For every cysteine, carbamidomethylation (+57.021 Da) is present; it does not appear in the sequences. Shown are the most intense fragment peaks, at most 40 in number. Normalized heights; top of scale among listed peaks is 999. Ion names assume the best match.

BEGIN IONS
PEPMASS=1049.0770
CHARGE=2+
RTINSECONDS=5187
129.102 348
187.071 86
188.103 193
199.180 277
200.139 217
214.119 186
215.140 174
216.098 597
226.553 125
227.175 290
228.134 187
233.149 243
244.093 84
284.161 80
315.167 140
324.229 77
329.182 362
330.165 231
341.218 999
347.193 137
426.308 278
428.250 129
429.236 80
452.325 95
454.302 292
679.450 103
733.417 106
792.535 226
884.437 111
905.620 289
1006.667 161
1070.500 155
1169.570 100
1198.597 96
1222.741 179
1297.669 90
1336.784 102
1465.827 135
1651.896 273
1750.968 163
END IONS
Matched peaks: 233.149 y2; 347.193 y3; 227.175 b2; 341.218 b3; 454.302 b4; 679.450 b6; 792.535 b7; 905.620 b8; 1006.667 b9; 1222.741 b11; 1336.784 b12; 1465.827 b13; 733.417 b13²⁺; 1651.896 b15; 1750.968 b16; 215.140 y2-H2O; 329.182 y3-H2O; 330.165 y3-NH3; 428.250 y4-H2O; 429.236 y4-NH3; 199.180 a2; 426.308 a4; 187.071 int. EG; 188.103 int. NT-CO; 200.139 int. LN-CO; 214.119 int. VN; 216.098 int. NT; 228.134 int. LN; 244.093 int. NE; 315.167 int. VNT; 324.229 int. PIL; 452.325 int. IKPI
First choice: LLNIKPILTTDNEGEVNTL
How sure: 99%
Modifications: none
Elemental formula: C92H157N23O32
Theoretical neutral mass: 2096.1365 Da
Intensity explained: 87%
Cleavages seen: 13 of 18
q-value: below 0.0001
Observed mass: 2096.139 Da
Order not shown by the fragments: K5-P6, T10-D11, G14-E15, T18-L19

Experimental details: The analysed material came from Fervidobacterium pennivorans DSM 9078. Conditions of this sample: strain: DSM 9078; genome: CP003260. The digest was prepared with trypsin. Instrument used: Orbitrap Exploris 480.